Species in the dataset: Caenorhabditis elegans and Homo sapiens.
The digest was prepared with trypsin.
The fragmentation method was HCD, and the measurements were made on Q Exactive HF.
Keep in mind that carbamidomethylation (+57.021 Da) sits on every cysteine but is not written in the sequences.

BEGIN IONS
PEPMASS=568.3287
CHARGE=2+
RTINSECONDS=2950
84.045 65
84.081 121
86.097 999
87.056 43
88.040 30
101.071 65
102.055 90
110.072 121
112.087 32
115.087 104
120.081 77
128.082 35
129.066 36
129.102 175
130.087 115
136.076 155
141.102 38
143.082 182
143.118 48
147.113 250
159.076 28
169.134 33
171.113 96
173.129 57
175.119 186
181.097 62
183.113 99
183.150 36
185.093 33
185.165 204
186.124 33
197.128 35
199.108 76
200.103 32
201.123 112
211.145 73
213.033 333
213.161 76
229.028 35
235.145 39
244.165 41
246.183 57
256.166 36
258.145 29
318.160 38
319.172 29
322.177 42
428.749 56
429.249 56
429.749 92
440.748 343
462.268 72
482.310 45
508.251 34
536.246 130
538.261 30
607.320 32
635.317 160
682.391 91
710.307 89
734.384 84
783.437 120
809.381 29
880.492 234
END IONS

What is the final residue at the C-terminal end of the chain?
Residue: lysine (K).

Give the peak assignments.
147.113 = y1, 246.183 = y2, 482.310 = y4, 682.391 = y6, 783.437 = y7, 880.492 = y8, 440.748 = y8++, 143.082 = b2, 256.166 = b3, 129.102 = y1-H2O, 130.087 = y1-NH3, 115.087 = a2, 171.113 = int PT-CO, 181.097 = int PT-H2O, 183.150 = int LP-CO, 199.108 = int PT, 211.145 = int LP, 536.246 = int PTAEH, 635.317 = int PTAEHV, 84.045 = imm(E-H2O), 84.081 = imm(K-NH3), 86.097 = imm(L/I), 102.055 = imm(E), 110.072 = imm(H)

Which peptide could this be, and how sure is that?
AALPTAEHVVK 0.99

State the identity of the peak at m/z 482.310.
The peak at m/z 482.310 is y4: the last 4 residues (HVVK), charge 1+.

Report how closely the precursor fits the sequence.
By calculation the m/z is 568.3271, which means an error of +2.8 ppm.

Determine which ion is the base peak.
The signal at m/z 86.097 is annotated imm(L/I): the immonium ion of leucine or isoleucine.